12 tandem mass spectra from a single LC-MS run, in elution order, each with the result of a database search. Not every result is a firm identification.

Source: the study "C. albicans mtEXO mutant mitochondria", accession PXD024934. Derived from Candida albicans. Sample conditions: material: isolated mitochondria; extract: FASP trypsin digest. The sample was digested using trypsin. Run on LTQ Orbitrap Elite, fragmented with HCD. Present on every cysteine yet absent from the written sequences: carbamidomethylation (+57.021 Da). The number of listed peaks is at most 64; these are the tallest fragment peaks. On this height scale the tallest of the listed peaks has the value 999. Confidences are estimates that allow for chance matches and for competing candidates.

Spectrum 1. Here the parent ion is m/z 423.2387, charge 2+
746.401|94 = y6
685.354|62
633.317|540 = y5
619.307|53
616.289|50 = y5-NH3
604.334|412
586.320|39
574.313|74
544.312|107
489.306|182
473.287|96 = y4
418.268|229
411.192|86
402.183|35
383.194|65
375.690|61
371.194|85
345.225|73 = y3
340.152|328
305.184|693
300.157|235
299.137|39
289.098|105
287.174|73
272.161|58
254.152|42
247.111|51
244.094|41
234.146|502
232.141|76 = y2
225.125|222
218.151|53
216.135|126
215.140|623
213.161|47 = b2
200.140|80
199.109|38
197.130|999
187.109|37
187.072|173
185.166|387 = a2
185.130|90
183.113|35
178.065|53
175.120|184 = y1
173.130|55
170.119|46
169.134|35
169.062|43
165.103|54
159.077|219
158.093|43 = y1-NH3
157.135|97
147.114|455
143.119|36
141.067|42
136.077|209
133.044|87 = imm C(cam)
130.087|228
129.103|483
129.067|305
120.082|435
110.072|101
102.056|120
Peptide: VICQIGR 0.90

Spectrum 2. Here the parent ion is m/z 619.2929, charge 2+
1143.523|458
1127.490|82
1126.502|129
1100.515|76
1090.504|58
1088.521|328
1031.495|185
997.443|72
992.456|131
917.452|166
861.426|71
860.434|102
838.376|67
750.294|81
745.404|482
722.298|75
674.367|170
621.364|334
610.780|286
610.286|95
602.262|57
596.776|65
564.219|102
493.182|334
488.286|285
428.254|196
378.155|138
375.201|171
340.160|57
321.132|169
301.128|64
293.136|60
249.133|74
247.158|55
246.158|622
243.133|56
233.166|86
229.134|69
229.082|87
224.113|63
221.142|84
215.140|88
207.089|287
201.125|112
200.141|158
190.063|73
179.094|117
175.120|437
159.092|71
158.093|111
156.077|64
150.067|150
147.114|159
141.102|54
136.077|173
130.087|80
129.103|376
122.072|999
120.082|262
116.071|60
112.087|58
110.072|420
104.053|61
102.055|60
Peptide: unidentified

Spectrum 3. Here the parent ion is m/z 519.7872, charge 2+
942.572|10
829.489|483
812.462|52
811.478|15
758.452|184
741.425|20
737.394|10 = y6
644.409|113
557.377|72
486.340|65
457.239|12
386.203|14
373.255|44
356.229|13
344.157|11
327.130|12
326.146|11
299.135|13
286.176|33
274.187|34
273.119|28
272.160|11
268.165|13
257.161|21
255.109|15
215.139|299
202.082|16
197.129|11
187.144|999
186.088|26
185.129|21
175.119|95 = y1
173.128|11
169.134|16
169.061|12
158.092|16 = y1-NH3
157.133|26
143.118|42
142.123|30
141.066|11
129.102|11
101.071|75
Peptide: TSLTYNLAR 0.20; alternatively TLSTYNLAR 0.15
The order of two neighbouring residues is in doubt.

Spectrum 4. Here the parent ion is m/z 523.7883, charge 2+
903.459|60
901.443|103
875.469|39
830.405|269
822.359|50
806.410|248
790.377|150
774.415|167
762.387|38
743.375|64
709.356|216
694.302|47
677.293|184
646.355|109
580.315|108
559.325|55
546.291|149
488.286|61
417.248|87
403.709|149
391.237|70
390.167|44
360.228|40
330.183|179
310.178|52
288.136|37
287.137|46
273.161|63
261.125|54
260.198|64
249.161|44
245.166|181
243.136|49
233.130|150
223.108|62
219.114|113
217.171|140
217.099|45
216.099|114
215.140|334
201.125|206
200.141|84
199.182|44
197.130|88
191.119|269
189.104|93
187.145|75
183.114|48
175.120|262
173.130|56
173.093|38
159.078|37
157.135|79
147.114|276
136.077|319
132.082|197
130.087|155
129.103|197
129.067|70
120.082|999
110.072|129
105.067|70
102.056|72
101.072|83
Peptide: not identified

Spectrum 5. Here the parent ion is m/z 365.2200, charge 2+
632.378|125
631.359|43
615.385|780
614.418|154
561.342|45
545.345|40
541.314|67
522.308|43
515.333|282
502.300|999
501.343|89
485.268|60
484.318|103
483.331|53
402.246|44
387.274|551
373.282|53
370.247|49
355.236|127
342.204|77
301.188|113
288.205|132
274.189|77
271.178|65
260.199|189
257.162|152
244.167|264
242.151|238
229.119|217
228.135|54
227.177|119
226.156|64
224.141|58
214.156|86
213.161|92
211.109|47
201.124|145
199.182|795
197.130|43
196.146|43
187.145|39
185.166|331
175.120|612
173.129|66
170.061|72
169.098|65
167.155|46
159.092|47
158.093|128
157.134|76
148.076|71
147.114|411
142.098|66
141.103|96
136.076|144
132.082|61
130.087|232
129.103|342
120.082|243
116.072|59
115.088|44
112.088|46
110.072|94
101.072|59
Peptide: unknown

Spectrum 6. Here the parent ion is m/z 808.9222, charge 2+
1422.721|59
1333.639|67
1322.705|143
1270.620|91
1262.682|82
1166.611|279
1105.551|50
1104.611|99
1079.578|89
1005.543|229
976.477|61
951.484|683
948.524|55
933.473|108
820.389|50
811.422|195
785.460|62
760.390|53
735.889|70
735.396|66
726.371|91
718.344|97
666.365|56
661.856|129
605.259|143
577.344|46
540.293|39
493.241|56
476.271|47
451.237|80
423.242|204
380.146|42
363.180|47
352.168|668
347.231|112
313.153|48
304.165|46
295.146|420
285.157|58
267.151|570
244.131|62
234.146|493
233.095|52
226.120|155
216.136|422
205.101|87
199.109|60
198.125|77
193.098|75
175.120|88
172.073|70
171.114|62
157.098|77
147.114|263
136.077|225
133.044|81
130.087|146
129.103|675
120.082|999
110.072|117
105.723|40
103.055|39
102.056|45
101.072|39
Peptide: no confident match

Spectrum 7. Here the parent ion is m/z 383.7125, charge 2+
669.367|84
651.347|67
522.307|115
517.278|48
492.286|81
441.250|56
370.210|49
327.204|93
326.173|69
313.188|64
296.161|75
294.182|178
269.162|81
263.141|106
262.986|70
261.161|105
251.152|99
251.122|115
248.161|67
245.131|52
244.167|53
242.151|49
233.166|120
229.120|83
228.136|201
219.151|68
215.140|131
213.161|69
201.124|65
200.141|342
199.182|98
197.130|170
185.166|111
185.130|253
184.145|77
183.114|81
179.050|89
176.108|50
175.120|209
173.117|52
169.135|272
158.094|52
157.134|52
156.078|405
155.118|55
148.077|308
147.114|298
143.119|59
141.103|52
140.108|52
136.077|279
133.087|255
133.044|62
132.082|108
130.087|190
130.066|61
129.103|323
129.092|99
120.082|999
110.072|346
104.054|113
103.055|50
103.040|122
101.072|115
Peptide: not identified

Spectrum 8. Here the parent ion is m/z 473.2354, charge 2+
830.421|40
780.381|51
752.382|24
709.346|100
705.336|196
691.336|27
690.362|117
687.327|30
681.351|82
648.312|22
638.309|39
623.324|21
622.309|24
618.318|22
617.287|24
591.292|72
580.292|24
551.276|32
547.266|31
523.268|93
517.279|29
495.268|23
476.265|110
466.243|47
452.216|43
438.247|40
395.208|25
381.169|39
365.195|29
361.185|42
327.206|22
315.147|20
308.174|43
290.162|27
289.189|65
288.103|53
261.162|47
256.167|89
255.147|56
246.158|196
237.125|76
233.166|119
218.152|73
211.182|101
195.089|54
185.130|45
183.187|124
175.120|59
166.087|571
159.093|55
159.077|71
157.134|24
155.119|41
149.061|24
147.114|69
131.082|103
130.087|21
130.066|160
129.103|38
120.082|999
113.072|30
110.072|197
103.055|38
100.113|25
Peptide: no peptide assigned

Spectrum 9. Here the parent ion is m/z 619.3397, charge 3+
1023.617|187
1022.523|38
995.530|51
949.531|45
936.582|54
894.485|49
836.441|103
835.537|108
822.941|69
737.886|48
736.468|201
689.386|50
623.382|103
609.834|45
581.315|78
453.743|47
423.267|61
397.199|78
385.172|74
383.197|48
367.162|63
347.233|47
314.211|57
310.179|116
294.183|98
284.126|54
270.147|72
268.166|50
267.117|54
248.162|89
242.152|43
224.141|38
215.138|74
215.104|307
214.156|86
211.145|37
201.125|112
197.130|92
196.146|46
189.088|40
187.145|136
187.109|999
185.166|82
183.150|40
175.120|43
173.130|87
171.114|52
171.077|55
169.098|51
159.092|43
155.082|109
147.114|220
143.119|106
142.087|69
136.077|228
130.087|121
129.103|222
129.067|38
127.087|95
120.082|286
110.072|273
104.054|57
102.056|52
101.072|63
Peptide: not identified

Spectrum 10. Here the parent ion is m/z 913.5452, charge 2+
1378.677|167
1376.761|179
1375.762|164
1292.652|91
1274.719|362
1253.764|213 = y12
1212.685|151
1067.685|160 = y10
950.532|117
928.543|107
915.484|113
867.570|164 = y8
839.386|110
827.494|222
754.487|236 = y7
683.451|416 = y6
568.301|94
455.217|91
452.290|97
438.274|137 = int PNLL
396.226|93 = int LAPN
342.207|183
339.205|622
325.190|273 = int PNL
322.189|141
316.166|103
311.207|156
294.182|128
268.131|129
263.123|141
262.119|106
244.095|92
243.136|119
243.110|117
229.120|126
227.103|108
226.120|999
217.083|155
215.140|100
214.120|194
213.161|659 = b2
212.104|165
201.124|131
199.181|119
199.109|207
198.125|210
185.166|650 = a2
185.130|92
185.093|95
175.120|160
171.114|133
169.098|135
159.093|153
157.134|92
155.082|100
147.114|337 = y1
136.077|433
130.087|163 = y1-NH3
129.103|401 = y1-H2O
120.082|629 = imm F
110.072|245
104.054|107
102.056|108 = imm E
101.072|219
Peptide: LVVNFGESLLAPNLLVK 0.90

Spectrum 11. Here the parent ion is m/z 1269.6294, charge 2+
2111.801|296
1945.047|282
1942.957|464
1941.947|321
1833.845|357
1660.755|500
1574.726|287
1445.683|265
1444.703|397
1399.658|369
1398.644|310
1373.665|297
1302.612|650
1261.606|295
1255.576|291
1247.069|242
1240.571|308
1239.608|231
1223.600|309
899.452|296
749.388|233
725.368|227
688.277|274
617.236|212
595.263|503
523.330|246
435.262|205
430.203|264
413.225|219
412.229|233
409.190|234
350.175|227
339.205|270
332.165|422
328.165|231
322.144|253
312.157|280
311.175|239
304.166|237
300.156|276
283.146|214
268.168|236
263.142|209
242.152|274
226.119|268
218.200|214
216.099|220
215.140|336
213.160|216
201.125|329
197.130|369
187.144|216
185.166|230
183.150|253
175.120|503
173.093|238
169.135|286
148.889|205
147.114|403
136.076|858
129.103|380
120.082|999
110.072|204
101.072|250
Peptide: unidentified

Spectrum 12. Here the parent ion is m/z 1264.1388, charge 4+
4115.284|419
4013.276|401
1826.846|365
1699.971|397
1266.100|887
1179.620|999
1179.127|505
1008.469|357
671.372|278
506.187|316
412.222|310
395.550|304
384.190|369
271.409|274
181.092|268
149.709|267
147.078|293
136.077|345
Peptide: none found